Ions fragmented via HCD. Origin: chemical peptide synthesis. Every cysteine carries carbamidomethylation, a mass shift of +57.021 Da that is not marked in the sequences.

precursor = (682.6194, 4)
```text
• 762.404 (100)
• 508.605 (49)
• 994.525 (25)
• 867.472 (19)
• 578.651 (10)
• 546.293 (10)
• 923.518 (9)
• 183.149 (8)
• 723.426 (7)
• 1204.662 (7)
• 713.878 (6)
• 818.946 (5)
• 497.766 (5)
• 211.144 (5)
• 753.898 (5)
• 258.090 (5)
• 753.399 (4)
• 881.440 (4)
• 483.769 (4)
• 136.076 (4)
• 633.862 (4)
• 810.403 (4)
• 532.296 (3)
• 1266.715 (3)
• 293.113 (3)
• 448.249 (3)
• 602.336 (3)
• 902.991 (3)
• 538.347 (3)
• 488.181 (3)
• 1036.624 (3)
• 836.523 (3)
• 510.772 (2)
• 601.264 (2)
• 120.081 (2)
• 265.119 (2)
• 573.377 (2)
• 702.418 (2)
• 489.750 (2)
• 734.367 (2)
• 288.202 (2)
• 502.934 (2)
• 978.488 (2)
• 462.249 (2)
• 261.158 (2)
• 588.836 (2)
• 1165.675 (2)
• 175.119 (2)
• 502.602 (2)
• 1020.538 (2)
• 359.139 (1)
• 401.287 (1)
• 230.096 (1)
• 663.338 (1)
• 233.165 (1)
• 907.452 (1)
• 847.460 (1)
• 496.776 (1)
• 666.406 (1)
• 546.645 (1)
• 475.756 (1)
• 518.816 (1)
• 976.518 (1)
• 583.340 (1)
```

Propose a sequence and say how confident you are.
YEEKLFLAPLPCTELSLGQHLLR (confidence 0.99)

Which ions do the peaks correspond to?
ion	m/z
y1+ +R	175.12
y2+ +L	288.20
y3+ +L	401.29
y4+ +H	538.35
y5+ +Q	666.41
y6+ +G	723.43
y9+ +LSL	1036.62
y9++	518.82
y10+ +E	1165.68
y10++	583.34
y11+ +T	1266.72
y11++	633.86
y12++ +C	713.88
y13++ +P	762.40
y13+++	508.61
y14++ +L	818.95
y15++ +P	867.47
y15+++	578.65
y16++ +A	902.99
y16+++	602.34
b2+ +YE	293.11
b5+ +EKL	663.34
b6+ +F	810.40
b7++ +L	462.25
b8+ +A	994.53
b8++	497.77
b9++ +P	546.29
b10+ +L	1204.66
y13-H2O++	753.40
b8-H2O+	976.52
a2+	265.12
int(PL-CO)	183.15
int(PL)	211.14
int(PC-CO)	230.10
int(LF-CO)	233.17
int(PC)	258.09
int(LF)	261.16
int(PCT)	359.14
int(PCTE)	488.18
int(PCTEL)	601.26
imm F	120.08
imm Y	136.08
y13-H2O++ isotope	753.90

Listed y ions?
y1, y2, y3, y4, y5, y6, y9, y10, y11, y12, y13, y14, y15 and y16.

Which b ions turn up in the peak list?
b2, b5, b6, b7, b8, b9 and b10.

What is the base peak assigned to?
That's y13++ at m/z 762.404, in other words the last 13 residues (PCTELSLGQHLLR), charge 2+.

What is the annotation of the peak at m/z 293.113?
The peak at m/z 293.113 comes from b2+, that is, the first 2 residues (YE), charge 1+.